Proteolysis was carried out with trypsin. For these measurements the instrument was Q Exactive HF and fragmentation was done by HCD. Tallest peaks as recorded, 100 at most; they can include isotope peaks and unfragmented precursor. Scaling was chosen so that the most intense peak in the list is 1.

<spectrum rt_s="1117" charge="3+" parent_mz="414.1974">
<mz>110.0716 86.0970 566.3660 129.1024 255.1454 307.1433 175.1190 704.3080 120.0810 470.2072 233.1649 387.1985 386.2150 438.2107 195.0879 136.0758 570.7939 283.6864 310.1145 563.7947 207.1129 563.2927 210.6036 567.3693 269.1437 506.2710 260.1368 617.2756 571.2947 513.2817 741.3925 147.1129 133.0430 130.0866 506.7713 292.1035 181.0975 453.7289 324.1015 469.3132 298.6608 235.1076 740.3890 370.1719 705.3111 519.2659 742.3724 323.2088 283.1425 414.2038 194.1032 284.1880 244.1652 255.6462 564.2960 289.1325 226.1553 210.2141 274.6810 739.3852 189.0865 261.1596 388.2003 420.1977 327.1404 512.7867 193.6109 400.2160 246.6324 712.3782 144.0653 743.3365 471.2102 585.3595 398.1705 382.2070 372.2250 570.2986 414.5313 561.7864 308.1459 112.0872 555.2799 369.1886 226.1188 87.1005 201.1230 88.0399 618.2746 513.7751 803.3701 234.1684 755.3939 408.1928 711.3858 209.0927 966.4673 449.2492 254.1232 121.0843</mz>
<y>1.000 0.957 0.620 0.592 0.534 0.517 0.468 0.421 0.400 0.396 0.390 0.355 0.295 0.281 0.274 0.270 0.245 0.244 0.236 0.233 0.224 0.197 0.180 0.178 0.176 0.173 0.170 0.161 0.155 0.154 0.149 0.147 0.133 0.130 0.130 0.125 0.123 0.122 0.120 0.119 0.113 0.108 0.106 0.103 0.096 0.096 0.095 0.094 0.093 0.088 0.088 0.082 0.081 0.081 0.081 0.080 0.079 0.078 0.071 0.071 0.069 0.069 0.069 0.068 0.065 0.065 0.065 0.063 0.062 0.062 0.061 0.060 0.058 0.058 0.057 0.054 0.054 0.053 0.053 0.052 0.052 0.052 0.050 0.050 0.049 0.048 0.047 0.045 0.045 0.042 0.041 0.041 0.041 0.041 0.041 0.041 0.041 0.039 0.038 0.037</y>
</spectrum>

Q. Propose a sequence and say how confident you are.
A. HGDKVSFYC(cam)K [0.99]

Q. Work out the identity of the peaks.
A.
147.1129	y1
307.1433	y2
470.2072	y3
617.2756	y4
704.3080	y5
803.3701	y6
195.0879	b2
310.1145	b3
438.2107	b4
269.1437	b5 2+
129.1024	y1-H2O
130.0866	y1-NH3
289.1325	y2-H2O
292.1035	b3-H2O
420.1977	b4-H2O
210.6036	b4-H2O 2+
519.2659	b5-H2O
260.1368	b5-H2O 2+
408.1928	precursor-H2O 3+
398.1705	int SFY
400.2160	int GDKV
88.0399	D immonium
110.0716	H immonium
120.0810	F immonium
133.0430	C(cam) immonium
136.0758	Y immonium
121.0843	F immonium M+1
308.1459	y2 M+1
471.2102	y3 M+1
618.2746	y4 M+1
705.3111	y5 M+1